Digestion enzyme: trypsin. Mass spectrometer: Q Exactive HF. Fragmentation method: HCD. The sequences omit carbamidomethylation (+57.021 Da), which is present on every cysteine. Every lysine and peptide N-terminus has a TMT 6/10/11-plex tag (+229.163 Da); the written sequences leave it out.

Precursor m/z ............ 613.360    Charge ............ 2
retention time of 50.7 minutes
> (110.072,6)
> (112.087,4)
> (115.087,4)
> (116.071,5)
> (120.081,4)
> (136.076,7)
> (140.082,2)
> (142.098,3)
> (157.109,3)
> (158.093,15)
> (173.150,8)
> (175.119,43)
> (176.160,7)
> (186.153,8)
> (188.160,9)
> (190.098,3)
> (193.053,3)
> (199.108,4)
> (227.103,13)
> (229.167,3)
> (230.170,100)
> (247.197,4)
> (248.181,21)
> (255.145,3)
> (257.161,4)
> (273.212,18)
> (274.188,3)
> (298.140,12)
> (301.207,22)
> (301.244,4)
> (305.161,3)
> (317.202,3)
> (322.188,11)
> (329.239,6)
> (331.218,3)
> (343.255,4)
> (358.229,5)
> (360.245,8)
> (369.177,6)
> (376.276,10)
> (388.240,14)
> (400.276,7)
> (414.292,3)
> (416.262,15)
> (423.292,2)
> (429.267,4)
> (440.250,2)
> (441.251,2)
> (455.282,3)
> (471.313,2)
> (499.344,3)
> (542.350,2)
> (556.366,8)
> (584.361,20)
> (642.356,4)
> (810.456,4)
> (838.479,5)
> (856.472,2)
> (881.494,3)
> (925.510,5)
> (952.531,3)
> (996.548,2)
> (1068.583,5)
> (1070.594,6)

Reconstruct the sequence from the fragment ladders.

Since the precursor at m/z 613.360 has charge 2+, its neutral mass is 1224.705 Da.

y ladder, starting at 19.018 for water plus a proton, read from the C-terminus:
y1 175.119: +156.101 = R
y2 274.188: +99.069 = V
y4 416.262: +142.074 = possibly A + A
y6 642.356: +226.094 = possibly E + P
y8 838.479: +196.123 = possibly P + V
y9 925.510: +87.031 = S
MH+ - last y ion: 300.20 = A with the terminal +229.16

b ladder as read from the N-terminus, with a proton (1.007) as the base:
b1 301.207: +300.200 = A with the terminal +229.16
b2 388.240: +87.033 = S
b4 584.361: +196.121 = possibly P + V
b6 810.456: +226.095 = possibly E + P
b7 881.494: +71.038 = A
b8 952.531: +71.037 = A
Step from the final b ion to the whole peptide (MH+ - H2O): 255.17 = possibly R + V

The steps fix AS(196.121 Da)(226.095 Da)AAVR, where a mass stands for residues that they leave open.

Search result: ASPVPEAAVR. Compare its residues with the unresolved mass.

Gap 196.121 -> PV (196.121)
Gap 226.095 -> PE (226.095)
Total: 1224.703 Da calculated, 1224.705 Da from the precursor.

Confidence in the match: 99%
Annotation: 112.087 [imm R-NH3] | 157.109 [y1-H2O] | 158.093 [y1-NH3] | 175.119 [y1] | 230.170 [intact tag] | 257.161 [y2-NH3] | 273.212 [a1] | 274.188 [y2] | 298.140 [internal PEA] | 301.207 [b1] | 360.245 [a2] | 369.177 [internal PEAA] | 388.240 [b2] | 416.262 [y4] | 556.366 [a4] | 584.361 [b4] | 642.356 [y6] | 810.456 [b6] | 838.479 [y8] | 881.494 [b7] | 925.510 [y9] | 952.531 [b8]